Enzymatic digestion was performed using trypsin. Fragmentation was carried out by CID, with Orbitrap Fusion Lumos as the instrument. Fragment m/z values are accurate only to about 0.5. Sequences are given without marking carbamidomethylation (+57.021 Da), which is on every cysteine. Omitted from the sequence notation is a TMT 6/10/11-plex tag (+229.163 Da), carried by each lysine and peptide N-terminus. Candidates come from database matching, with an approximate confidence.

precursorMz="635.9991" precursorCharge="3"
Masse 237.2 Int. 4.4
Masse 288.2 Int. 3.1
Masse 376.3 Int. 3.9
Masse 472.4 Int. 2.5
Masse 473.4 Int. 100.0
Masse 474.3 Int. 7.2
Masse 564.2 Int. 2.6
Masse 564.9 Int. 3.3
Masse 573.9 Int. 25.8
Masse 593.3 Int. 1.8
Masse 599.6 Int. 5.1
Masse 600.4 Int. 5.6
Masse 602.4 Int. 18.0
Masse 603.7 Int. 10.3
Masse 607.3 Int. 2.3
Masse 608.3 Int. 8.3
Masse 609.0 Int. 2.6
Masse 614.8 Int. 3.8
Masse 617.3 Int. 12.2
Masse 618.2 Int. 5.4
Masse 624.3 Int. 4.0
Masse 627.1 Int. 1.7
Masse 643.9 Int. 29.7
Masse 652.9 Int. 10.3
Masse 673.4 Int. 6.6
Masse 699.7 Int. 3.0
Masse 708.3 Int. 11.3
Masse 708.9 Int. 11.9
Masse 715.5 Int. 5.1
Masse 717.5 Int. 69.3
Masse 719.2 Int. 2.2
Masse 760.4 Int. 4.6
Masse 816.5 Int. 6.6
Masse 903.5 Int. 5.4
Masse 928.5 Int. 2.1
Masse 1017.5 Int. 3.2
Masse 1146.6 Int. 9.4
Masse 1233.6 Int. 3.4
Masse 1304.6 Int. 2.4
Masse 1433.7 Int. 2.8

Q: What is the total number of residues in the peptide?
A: A total of 13 residues.

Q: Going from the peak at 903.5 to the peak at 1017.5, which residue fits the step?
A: Gap 114.0: asparagine (N), residue mass 114.0.

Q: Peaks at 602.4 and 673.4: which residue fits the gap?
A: Gap 71.0: alanine (A), residue mass 71.0.

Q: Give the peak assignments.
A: 376.3 (y1), 473.4 (y2), 237.2 (y2++), 602.4 (y3), 673.4 (y4), 760.4 (y5), 600.4 (b3), 715.5 (b4), 816.5 (b5), 903.5 (b6), 1017.5 (b7), 1146.6 (b8), 573.9 (b8++), 1233.6 (b9), 617.3 (b9++), 1304.6 (b10), 652.9 (b10++), 1433.7 (b11), 717.5 (b11++), 564.9 (b8-H2O++), 608.3 (b9-H2O++), 643.9 (b10-H2O++), 708.3 (b11-H2O++), 474.3 (y2 iso1)

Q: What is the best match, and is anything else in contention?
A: EQLDTSNESAEPK
Match confidence: 99%